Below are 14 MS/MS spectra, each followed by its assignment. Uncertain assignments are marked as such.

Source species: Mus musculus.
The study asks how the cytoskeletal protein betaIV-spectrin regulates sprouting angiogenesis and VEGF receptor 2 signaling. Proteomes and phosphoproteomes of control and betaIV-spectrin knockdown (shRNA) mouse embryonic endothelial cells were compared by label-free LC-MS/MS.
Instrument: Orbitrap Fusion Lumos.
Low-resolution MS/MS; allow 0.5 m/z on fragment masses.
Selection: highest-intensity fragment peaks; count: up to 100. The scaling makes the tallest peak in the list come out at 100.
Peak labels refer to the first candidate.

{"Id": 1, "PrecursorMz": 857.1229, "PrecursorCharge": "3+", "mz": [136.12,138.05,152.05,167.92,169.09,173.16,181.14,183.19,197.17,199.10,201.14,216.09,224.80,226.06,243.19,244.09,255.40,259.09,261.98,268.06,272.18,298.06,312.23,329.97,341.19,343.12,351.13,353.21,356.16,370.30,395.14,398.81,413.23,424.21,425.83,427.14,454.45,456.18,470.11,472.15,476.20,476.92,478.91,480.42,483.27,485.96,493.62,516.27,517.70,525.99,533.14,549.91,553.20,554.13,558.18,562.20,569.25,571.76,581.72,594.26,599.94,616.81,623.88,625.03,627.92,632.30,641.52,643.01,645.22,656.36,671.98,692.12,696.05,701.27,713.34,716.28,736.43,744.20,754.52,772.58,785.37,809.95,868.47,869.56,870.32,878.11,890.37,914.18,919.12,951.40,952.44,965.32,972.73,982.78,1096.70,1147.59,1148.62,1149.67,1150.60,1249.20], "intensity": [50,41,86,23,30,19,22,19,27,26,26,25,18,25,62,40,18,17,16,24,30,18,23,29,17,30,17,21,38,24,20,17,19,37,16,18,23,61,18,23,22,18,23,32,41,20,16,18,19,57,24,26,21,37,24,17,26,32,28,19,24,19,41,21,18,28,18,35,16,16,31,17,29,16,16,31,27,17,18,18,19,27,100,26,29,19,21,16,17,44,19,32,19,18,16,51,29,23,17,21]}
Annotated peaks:
  243.19 b2
  272.18 y2
  343.12 y3
  356.16 b3
  456.18 y4
  569.25 y5
  868.47 y8
  951.40 y9-H3PO4
  952.44 y9-H3PO4 13C
  1147.59 y11-H3PO4
Peptide: ELILSSEPSPAVTPVT[+79.9663]PTTLIAPR, very likely, 95%

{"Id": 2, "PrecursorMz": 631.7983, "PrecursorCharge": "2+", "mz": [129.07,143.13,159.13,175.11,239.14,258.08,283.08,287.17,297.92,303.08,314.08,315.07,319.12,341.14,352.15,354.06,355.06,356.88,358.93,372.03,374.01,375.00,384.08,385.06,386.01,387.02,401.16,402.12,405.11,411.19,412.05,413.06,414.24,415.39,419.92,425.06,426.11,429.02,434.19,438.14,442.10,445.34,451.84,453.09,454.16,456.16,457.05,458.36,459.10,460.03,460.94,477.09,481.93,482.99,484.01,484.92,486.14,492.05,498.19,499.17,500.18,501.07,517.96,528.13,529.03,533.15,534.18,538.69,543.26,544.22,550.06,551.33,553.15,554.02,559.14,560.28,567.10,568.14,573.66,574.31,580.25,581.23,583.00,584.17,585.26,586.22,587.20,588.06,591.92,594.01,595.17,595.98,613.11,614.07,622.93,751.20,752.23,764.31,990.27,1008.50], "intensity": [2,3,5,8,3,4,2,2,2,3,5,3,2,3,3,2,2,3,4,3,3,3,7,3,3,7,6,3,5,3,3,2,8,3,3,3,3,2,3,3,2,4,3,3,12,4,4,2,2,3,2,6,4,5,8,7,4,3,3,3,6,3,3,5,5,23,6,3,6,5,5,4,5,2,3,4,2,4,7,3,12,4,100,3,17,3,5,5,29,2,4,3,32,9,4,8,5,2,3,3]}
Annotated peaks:
  159.13 b2
  175.11 y1
  258.08 b3
  401.16 y3
  414.24 b4
  415.39 b4 13C
  454.16 y8-H3PO4^2+
  580.25 b6-H3PO4
  581.23 b6-H3PO4 13C
  583.00 precursor-H3PO4^2+
  585.26 y5
  586.22 y5 13C
  751.20 y7-H3PO4
  764.31 b8-H3PO4
Peptide: SAVRPS[+79.9663]PSPER, very likely, 95%

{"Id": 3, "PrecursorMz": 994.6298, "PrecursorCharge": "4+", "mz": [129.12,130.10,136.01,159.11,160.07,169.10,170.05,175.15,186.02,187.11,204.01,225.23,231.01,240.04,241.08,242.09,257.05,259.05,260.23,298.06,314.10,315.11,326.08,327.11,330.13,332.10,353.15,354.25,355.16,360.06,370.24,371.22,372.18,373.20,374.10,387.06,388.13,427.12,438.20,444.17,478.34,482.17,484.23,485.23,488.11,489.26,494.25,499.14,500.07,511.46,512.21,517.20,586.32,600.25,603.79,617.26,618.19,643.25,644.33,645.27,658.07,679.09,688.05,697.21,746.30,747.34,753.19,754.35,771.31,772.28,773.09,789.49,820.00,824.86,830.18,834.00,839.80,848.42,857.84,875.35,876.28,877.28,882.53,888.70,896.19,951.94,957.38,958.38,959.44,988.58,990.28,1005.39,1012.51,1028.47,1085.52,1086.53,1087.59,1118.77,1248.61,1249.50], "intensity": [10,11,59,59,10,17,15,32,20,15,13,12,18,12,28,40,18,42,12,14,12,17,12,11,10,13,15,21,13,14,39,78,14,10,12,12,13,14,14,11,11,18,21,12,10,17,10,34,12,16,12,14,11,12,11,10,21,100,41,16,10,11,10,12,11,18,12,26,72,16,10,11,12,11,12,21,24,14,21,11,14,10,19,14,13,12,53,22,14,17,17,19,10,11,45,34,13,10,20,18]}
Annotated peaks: none made
Peptide: unidentified

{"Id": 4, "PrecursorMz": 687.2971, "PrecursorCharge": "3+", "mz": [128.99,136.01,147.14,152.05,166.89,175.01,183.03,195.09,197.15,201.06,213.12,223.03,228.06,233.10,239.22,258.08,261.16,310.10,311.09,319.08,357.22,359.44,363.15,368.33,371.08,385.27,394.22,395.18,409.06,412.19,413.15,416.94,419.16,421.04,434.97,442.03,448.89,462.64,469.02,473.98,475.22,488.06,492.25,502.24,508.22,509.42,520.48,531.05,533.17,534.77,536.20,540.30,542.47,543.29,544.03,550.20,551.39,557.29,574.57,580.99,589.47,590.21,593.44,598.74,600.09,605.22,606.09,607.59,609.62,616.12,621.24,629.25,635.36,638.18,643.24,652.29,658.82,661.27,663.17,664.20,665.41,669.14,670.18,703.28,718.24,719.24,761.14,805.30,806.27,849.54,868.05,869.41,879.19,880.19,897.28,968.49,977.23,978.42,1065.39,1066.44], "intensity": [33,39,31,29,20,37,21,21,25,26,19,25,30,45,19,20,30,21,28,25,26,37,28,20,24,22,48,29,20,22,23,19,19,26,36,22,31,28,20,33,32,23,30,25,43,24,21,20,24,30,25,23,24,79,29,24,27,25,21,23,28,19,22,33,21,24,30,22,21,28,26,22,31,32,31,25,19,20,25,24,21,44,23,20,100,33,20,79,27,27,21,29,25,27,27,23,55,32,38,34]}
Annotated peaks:
  128.99 a1
  136.01 imm(Y)
  175.01 y1
  228.06 b2
  363.15 y3
  394.22 b4-H3PO4
  492.25 y4 or b4
  533.17 y9^2+
  621.24 y5
  718.24 y6
  719.24 y6 13C
  761.14 b7
  805.30 y7
  806.27 y7 13C
  849.54 b15^2+
  968.49 y8
  1065.39 y9
Peptide: RAPS[+79.9663]PDGFSPYSPEETSR, toss-up, 55%; else RAPSPDGFS[+79.9663]PYSPEETSR, toss-up, 45%
The site of the modification is ambiguous.

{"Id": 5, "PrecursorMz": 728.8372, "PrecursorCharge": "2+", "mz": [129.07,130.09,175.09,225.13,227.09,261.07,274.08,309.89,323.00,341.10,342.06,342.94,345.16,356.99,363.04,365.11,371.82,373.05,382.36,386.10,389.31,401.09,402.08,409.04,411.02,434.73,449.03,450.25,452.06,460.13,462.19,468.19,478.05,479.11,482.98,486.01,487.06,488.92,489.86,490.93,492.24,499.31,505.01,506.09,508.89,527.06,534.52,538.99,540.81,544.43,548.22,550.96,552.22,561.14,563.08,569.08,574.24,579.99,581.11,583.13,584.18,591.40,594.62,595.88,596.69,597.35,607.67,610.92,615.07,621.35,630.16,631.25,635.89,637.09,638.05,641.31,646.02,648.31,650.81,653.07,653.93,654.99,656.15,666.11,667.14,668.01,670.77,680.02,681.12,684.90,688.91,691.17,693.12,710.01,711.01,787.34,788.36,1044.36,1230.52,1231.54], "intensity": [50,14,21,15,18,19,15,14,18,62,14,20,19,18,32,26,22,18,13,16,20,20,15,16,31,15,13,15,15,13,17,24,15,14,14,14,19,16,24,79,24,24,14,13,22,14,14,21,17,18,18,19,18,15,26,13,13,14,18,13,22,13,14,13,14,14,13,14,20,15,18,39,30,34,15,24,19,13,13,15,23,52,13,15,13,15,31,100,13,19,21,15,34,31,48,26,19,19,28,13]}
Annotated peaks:
  175.09 y1
  389.31 y3
  631.25 y5
  680.02 precursor-H3PO4^2+
  1230.52 y11-H3PO4
  1231.54 y11-H3PO4 13C
Peptide: KGESQT[+79.9663]DIEITR, likely, 65%; else KGES[+79.9663]QTDIEITR, long shot, 30%
The site of the modification is ambiguous.

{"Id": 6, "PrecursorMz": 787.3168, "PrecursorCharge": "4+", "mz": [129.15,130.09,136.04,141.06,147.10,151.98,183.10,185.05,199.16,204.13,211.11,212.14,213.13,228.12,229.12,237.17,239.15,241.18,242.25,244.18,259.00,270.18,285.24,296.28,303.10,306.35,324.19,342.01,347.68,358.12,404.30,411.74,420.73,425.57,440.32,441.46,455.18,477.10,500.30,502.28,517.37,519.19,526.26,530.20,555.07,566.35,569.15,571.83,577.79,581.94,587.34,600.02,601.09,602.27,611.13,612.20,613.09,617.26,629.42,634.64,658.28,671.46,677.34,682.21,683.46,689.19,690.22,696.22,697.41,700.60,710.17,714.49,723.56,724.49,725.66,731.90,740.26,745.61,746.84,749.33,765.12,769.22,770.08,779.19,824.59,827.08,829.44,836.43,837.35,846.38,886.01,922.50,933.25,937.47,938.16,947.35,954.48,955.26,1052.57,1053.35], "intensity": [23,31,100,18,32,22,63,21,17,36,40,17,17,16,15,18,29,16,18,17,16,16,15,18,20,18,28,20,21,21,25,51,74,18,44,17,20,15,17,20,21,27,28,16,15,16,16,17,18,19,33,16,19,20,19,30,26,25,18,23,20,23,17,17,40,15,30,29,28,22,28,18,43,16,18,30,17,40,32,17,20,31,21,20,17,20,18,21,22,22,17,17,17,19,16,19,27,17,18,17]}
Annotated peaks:
  147.10 y1
  242.25 b2
  404.30 y3
  519.19 y4
  612.20 b6-H3PO4
  710.17 b6
  749.33 y6
  937.47 b8
  954.48 b9-H3PO4
Peptide: KIS[+79.9663]VSDLNDPIILS[+79.9663]S[+79.9663]DDDDDDDDRTK, toss-up, 60%; else KISVS[+79.9663]DLNDPIILS[+79.9663]S[+79.9663]DDDDDDDDRTK, long shot, 35%
The site of the modification is ambiguous.

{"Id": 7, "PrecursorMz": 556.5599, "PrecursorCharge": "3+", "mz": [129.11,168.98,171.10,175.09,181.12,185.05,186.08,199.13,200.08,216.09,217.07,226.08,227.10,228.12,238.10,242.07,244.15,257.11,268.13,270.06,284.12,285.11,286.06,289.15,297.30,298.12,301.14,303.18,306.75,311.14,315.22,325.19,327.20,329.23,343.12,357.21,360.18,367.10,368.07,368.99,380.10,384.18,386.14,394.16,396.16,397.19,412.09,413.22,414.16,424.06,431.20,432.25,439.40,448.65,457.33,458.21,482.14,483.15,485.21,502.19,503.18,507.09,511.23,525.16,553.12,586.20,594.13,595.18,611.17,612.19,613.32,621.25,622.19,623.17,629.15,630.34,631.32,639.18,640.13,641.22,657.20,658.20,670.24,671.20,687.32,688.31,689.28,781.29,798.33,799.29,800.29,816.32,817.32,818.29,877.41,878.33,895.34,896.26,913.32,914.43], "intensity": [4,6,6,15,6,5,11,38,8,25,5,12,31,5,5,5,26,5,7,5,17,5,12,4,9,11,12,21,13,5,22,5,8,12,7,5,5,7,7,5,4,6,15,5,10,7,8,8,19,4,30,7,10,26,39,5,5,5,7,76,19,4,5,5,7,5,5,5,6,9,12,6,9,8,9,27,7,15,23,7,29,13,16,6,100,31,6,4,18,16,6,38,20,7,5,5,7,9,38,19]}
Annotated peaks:
  175.09 y1
  216.09 a2 or y3^2+
  226.08 b2-H2O
  227.10 b2-NH3
  244.15 b2
  301.14 b3
  303.18 y2
  329.23 b7-H3PO4^2+
  414.16 y3-NH3
  431.20 y3
  432.25 y3 13C
  457.33 y8^2+
  485.21 y4-NH3
  502.19 y4
  503.18 y4 13C
  586.20 b6-H3PO4
  613.32 y5-NH3
  630.34 y5
  631.32 y5 13C
  657.20 b7-H3PO4
  658.20 b7-H3PO4 13C
  687.32 y6
  688.31 y6 13C
  798.33 y7-H2O
  816.32 y7
  817.32 y7 13C
  913.32 y8
  914.43 y8 13C
Peptide: NEGSES[+79.9663]APEGQAQQR, toss-up, 60%; else NEGS[+79.9663]ESAPEGQAQQR, toss-up, 40%
The site of the modification is ambiguous.

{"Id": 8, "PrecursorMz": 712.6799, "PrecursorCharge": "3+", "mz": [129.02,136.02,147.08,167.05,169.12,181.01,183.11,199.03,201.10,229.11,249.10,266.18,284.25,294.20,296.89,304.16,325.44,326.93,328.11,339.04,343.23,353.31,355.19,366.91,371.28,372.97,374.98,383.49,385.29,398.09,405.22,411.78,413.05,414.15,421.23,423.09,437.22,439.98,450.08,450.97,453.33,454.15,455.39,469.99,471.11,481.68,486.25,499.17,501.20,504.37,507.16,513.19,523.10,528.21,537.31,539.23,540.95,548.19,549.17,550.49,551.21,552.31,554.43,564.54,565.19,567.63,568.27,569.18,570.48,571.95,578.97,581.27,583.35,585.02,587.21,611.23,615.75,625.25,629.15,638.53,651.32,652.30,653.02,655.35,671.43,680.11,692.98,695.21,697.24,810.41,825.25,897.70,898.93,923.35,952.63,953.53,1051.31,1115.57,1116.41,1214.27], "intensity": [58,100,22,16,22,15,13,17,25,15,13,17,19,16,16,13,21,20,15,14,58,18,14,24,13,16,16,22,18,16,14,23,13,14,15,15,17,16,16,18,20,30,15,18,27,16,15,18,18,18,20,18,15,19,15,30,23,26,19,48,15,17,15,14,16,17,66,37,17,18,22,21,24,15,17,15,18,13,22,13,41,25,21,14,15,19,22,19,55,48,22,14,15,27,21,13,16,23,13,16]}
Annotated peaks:
  129.02 y1-H2O
  136.02 imm(Y)
  147.08 y1
  201.10 a2
  229.11 b2 or y2-NH3
  343.23 y3
  414.15 y4
  437.22 b4-NH3
  454.15 b4
  471.11 y5
  565.19 b5-H2O
  568.27 y6
  583.35 b5
  651.32 y7-H3PO4
  697.24 b6
  810.41 b7
  923.35 b8
Peptide: DLKPENILYADDT[+79.9663]PGAPVK, near certain, 99%

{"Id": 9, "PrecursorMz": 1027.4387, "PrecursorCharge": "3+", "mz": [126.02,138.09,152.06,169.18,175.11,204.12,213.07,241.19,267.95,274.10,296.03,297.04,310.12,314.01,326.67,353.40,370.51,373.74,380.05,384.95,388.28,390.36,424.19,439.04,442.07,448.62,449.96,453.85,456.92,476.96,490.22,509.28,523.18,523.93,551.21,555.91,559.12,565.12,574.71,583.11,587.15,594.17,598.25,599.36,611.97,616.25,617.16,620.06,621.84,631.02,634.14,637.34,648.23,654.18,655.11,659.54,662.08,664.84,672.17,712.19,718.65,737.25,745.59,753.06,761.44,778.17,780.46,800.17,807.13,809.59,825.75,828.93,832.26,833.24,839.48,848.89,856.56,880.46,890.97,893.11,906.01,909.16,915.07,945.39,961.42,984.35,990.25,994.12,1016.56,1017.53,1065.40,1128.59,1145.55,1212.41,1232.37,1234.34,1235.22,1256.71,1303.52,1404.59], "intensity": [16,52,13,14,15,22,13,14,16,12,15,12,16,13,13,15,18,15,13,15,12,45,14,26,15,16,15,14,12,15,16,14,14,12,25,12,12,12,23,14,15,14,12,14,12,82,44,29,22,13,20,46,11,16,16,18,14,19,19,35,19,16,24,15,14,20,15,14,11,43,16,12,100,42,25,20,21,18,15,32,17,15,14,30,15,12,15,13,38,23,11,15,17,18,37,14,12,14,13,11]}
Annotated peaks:
  175.11 y1
  390.36 y3
  598.25 y5-H2O
  616.25 y5
  617.16 y5 13C
  634.14 b7-H2O
  753.06 b8
  832.26 y7
  833.24 y7 13C
  945.39 y8
  1016.56 y9
  1017.53 y9 13C
  1145.55 y10
  1232.37 y11
  1303.52 y12
  1404.59 y13
Peptide: GDGGST[+79.9663]PTPGDSLQNPDTASEALSEPESQR, toss-up, 50%; else GDGGSTPT[+79.9663]PGDSLQNPDTASEALSEPESQR, long shot, 25%; else GDGGS[+79.9663]TPTPGDSLQNPDTASEALSEPESQR, long shot, 15%; else GDGGSTPTPGDS[+79.9663]LQNPDTASEALSEPESQR, long shot, 5%
The site of the modification is ambiguous.

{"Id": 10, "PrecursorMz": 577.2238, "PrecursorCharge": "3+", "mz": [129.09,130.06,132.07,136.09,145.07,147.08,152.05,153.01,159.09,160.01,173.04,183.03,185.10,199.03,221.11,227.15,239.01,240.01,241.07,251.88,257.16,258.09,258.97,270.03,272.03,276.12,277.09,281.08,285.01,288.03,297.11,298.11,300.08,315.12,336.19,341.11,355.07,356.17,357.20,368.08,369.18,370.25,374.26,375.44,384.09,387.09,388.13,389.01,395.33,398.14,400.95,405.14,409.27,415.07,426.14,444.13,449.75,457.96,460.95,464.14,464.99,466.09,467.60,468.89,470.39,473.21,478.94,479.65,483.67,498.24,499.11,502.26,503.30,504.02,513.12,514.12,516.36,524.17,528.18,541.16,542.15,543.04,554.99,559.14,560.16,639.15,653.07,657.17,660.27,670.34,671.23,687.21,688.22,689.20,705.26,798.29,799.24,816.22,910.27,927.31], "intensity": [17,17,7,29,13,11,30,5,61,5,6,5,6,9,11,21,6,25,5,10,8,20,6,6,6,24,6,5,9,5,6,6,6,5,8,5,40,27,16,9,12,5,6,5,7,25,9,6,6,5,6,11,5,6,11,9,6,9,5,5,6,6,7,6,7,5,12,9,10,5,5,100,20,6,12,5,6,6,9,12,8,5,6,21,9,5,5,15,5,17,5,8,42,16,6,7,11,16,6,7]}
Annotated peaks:
  129.09 y1-H2O
  130.06 y1-NH3
  145.07 a2
  147.08 y1
  159.09 imm(W)
  173.04 b2
  258.09 y2-H2O
  276.12 y2
  405.14 y3
  444.13 b5-H3PO4
  457.96 b8^2+
  502.26 y4
  503.30 y4 13C
  559.14 b6-H3PO4
  560.16 b6-H3PO4 13C
  639.15 b6-H2O
  657.17 b6
  670.34 y5-H2O
  688.22 y5
  689.20 y5 13C
  816.22 y6 or b8-H3PO4
Peptide: TAS[+79.9663]DSDEQQWPEEK, likely, 65%; else TASDS[+79.9663]DEQQWPEEK, long shot, 25%; else T[+79.9663]ASDSDEQQWPEEK, long shot, 10%
The site of the modification is ambiguous.

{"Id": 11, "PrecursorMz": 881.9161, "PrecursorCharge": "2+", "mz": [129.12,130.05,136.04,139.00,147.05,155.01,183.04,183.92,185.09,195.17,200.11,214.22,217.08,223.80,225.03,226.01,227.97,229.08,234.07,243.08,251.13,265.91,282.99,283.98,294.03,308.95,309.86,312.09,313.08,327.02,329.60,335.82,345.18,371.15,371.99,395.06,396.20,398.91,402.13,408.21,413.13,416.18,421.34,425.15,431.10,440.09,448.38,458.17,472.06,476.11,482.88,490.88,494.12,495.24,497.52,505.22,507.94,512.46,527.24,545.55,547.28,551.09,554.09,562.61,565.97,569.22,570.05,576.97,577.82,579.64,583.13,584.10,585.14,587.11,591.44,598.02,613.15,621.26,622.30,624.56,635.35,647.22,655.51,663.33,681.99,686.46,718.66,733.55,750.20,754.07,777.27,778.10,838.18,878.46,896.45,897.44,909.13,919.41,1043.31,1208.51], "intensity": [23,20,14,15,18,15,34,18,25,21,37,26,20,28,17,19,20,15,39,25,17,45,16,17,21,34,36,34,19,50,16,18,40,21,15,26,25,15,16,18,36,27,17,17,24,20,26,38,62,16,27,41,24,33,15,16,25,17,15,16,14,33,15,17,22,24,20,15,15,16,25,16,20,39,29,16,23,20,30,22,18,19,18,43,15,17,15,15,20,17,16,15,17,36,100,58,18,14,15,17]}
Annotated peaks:
  129.12 y1-H2O
  147.05 y1
  217.08 y2-NH3
  234.07 y2
  327.02 b3-H2O
  345.18 b3
  371.15 y3
  440.09 b4-H2O
  458.17 b4
  472.06 y4
  505.22 y9^2+
  569.22 b5-H2O or y5-H2O
  587.11 b5 or y5
  686.46 y6
  754.07 b6
  896.45 y8
  897.44 y8 13C
Peptide: ETNLES[+79.9663]LPLVDTHSK, near certain, 98%

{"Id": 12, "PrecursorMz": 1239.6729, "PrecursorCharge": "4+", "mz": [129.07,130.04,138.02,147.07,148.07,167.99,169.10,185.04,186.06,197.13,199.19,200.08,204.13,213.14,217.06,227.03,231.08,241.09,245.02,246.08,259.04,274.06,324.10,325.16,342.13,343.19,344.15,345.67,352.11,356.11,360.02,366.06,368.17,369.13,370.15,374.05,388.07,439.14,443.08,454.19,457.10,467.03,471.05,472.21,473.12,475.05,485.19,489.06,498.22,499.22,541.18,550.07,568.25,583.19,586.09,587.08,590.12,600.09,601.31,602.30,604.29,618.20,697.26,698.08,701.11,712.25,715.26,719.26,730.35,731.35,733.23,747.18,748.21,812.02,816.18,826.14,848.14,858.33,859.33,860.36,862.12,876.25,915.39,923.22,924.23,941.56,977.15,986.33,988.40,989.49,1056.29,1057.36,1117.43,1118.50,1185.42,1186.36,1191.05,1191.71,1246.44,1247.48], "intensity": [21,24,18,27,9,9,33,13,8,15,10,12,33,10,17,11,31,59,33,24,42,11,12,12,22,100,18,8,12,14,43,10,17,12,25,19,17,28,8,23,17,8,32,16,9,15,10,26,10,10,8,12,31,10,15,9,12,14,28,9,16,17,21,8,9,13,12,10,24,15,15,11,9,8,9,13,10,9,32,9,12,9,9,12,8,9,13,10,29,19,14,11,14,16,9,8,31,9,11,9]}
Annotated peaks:
  129.07 y1-H2O
  130.04 y1-NH3
  147.07 y1
  200.08 b2
  343.19 y3
  368.17 b4-H3PO4
  439.14 b5-H3PO4
  454.19 y4-H2O
  471.05 b9-H3PO4^2+
  472.21 y4
  568.25 b6-H3PO4
  601.31 y5
  602.30 y5 13C
  730.35 y6
  731.35 y6 13C
  859.33 y7
  860.36 y7 13C
  988.40 y8
  989.49 y8 13C
  1117.43 y9
  1185.42 b11-H3PO4
  1186.36 b11-H3PO4 13C
  1246.44 y10
  1247.48 y10 13C
Peptide: AKS[+79.9663]VAEEEDDEEEDEDDEDEDDEEEDDEDDDEEEEEEEPVK, near certain, 99%

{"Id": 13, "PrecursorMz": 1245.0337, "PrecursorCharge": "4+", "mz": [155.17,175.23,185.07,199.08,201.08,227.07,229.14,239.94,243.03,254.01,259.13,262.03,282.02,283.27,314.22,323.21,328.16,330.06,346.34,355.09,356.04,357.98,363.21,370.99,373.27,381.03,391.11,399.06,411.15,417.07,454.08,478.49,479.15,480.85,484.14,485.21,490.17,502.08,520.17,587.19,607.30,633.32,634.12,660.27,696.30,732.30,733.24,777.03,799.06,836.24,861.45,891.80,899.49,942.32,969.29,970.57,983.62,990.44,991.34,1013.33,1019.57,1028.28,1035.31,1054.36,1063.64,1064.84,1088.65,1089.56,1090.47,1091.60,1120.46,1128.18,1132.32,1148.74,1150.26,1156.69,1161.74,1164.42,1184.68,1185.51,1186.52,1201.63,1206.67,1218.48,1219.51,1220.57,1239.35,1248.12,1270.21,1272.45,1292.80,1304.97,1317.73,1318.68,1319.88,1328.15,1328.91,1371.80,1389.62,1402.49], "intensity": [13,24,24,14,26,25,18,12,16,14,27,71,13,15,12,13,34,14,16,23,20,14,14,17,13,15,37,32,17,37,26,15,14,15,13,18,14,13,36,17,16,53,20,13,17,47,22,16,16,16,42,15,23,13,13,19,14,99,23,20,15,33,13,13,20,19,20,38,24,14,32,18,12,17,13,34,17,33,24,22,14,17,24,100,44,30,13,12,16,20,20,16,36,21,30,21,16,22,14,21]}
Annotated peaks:
  262.03 y2
  391.11 y3
  399.06 b4-H2O
  417.07 b4
  520.17 y4
  633.32 y5
  732.30 y6
  733.24 y6 13C
  861.45 y7
  990.44 y8
  991.34 y8 13C
  1013.33 b9
  1089.56 y9
  1090.47 y9 13C
  1164.42 b32-H3PO4^3+ or y30^3+
  1206.67 b22^2+
  1218.48 y10
  1219.51 y10 13C
  1292.80 b24^2+
  1317.73 y11
  1318.68 y11 13C
  1328.15 b25^2+
Peptide: ESEALPEKEGDELGEGERPEDDTAAIELS[+79.9663]S[+79.9663]DEAVEVEEVIEESR as its M+1 isotope, toss-up, 60%; else ESEALPEKEGDELGEGERPEDDT[+79.9663]AAIELS[+79.9663]SDEAVEVEEVIEESR as its M+1 isotope, long shot, 15%; else ESEALPEKEGDELGEGERPEDDT[+79.9663]AAIELSS[+79.9663]DEAVEVEEVIEESR as its M+1 isotope, long shot, 10%; else ES[+79.9663]EALPEKEGDELGEGERPEDDTAAIELS[+79.9663]SDEAVEVEEVIEESR as its M+1 isotope, long shot, 5%
The site of the modification is ambiguous.

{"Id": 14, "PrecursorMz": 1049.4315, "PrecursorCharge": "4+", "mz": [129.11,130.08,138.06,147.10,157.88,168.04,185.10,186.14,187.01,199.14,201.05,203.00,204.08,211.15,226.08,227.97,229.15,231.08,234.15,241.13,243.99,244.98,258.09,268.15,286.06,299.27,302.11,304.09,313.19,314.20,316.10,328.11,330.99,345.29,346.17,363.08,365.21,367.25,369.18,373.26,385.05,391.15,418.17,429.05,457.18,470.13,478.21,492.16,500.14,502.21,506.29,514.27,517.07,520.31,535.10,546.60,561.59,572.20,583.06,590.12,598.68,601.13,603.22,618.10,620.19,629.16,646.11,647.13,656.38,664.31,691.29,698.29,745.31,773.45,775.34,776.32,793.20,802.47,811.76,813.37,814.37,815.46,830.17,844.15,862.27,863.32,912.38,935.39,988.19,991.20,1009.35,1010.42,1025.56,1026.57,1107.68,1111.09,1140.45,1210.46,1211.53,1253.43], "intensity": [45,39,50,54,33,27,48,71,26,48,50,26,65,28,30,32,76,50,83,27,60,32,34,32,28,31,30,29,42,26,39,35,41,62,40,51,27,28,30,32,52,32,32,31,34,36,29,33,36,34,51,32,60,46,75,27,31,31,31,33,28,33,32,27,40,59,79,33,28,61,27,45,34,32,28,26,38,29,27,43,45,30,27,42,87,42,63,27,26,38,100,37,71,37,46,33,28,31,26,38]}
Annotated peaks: none made
Peptide: unassigned